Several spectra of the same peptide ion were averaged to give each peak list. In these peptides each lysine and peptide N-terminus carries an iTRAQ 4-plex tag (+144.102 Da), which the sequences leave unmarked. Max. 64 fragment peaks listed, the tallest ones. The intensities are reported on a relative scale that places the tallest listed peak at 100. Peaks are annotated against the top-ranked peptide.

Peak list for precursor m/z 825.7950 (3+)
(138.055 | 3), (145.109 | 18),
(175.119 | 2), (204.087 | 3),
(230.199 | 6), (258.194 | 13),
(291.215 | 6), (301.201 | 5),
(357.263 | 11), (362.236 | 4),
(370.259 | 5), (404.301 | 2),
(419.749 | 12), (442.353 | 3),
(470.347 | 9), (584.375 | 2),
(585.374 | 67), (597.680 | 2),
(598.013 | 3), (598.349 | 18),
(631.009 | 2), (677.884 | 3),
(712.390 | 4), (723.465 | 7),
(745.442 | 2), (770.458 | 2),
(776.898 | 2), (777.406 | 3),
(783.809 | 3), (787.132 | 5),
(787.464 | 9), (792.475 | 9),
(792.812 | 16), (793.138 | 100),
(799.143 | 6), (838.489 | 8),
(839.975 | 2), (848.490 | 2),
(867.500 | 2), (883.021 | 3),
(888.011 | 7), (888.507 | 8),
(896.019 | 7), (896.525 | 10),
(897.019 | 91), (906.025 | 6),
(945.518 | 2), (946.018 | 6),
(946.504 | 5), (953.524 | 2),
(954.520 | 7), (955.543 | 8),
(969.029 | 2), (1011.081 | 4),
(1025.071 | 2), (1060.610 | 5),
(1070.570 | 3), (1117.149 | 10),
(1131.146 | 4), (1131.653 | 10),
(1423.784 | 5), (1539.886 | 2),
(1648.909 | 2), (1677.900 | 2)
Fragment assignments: {"whole tag": 145.11, "a1": 230.20, "b1": 258.19, "y1": 291.22, "b2": 357.26, "y4++": 362.24, "int PK": 370.26, "y2": 404.30, "y5++": 419.75, "a3": 442.35, "b3": 470.35, "b4": 585.37, "y8++": 677.88, "y9-H3PO4++": 712.39, "y4": 723.47, "b10-H3PO4++": 770.46, "p-H3PO4+++": 793.14, "y5": 838.49, "y10-H3PO4++": 848.49, "y11-H3PO4++": 897.02, "b12-H3PO4++": 906.03, "y11++": 946.02, "b12-NH3++": 946.50, "y6": 953.52, "y13-H3PO4++": 1011.08, "y14-H3PO4++": 1060.61, "y9-H3PO4": 1423.78}
Sequence: LVLDPKS(+79.97)KEDDRYLK (99%)
PTMs: phosphorylation on S7
Formula: C97[13C]12H184N25[15N]4O33P
Matched intensity: 68%
From protein: Osteopontin (Spp1, P10923)
Protein positions: 265-279
Taxon: Mus musculus

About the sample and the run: The sample under study is from Mus musculus. The peptide ions were fragmented by HCD.